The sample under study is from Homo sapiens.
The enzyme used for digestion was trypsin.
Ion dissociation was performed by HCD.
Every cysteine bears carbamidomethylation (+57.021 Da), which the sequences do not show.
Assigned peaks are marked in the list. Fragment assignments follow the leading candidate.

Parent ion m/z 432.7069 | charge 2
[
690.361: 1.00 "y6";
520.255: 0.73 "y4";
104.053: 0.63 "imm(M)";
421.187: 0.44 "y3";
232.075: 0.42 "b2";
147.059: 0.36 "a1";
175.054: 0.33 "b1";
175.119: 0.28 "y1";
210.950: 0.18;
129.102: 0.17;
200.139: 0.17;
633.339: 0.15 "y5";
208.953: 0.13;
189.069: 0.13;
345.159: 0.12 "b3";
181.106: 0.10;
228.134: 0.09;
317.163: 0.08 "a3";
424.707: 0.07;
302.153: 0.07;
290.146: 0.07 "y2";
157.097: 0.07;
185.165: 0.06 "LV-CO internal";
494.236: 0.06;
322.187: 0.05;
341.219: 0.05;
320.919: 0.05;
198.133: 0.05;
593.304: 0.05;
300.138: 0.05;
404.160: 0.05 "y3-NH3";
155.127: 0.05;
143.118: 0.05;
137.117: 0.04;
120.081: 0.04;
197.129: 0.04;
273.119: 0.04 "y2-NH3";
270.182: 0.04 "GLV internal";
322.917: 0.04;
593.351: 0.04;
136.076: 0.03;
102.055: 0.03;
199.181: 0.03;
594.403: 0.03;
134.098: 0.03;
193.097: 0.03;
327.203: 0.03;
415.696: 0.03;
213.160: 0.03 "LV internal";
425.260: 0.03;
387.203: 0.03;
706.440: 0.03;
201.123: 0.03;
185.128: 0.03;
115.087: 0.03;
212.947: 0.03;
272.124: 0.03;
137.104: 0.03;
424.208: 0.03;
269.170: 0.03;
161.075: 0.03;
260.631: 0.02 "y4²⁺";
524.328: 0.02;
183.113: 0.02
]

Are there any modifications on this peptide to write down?
Affirmative: carbamylation on the N-terminus.

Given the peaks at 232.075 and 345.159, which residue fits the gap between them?
Peak-to-peak difference 113.084; matches leucine or isoleucine (L/I), residue mass 113.084.

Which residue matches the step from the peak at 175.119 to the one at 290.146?
Gap of 115.027 observed, consistent with residue mass 115.027 for aspartate (D).

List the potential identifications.
[Carbamyl]-MGLVMDR, confident